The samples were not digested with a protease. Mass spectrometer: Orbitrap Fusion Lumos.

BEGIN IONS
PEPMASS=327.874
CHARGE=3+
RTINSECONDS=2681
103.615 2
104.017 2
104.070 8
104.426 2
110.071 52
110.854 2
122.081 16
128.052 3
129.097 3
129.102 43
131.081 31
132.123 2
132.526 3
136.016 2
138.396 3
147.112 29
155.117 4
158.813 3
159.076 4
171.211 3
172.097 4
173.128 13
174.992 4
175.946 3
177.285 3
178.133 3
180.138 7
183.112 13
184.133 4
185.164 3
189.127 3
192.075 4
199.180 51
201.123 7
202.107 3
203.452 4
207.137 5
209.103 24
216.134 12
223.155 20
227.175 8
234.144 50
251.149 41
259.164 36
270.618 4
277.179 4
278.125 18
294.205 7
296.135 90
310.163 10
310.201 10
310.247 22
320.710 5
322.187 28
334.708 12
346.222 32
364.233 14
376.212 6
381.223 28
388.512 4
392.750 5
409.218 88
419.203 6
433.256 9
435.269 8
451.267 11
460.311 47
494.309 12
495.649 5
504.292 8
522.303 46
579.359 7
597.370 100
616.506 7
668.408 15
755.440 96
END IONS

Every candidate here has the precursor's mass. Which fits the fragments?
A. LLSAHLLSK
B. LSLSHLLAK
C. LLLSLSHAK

LLSAHLLSK, option A.

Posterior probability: 0.99
Interpreted peaks: 110.07 = imm(H) | 129.10 = y1-H2O+ | 131.08 = int. SA-CO | 147.11 = y1+ | 159.08 = int. SA | 173.13 = int. LS-CO | 183.11 = int. LS-H2O | 199.18 = a2+ | 201.12 = int. LS | 209.10 = int. AH | 216.13 = y2-H2O+ | 223.16 = int. HL-CO | 227.18 = b2+ | 234.14 = y2+ | 251.15 = int. HL | 278.13 = int. SAH-H2O | 296.14 = int. SAH | 322.19 = int. AHL | 334.71 = y6++ | 364.23 = int. HLL | 409.22 = int. LSAH | 435.27 = int. AHLL | 451.27 = int. HLLS | 460.31 = y4+ | 494.31 = a5+ | 504.29 = b5-H2O+ | 522.30 = b5+ | 579.36 = y5-H2O+ | 597.37 = y5+ | 668.41 = y6+ | 755.44 = y7+